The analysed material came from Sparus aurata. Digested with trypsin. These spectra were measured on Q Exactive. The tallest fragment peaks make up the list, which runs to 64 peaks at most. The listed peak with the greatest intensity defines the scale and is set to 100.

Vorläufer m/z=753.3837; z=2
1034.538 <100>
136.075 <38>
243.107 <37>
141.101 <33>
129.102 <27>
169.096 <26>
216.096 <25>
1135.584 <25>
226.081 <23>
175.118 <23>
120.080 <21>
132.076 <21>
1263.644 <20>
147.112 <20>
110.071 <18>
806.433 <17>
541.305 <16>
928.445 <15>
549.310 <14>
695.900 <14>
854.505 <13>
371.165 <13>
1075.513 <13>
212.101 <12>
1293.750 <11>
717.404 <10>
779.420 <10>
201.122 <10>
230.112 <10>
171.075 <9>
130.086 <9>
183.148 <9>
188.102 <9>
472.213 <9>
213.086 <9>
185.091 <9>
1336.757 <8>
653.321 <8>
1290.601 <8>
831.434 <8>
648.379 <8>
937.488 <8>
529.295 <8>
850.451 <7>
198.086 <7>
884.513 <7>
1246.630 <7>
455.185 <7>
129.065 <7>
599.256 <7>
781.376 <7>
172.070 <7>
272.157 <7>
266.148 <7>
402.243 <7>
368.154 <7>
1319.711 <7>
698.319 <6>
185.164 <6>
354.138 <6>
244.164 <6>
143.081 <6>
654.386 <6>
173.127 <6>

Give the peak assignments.
- 120.08: imm F
- 175.12: y1
- 226.08: b2-NH3
- 243.11: b2
- 354.14: b3-NH3
- 371.17: b3
- 402.24: y3
- 455.19: b4-NH3
- 472.21: b4
- 549.31: y4
- 648.38: y5
- 779.42: y6
- 850.45: y7
- 937.49: y8
- 1034.54: y9
- 1135.58: y10
- 1263.64: y11

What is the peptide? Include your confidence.
NQQTPSAMVFLNR
Confidence in the match: 99%

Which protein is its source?
Rab11 family-interacting protein 1-like (rab11fip1a, A0A671U9P5), residues 525 to 537.

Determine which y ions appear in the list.
y1, y3, y4, y5, y6, y7, y8, y9, y10 and y11.

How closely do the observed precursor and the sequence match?
A theoretical m/z of 753.3801 puts the error at +4.8 ppm.

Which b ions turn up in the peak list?
b2, b3 and b4.